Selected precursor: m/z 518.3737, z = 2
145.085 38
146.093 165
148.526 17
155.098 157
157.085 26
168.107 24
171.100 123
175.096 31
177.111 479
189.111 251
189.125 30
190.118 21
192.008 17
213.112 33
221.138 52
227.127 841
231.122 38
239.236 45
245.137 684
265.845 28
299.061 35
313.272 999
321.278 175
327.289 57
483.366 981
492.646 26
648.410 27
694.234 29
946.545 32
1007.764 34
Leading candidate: none found
Neutral mass: 1034.733 Da

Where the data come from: Species: Homo sapiens. Protease: trypsin. The experiment used Q Exactive as its mass spectrometer. Note that fragments of known charge are reported as if singly charged.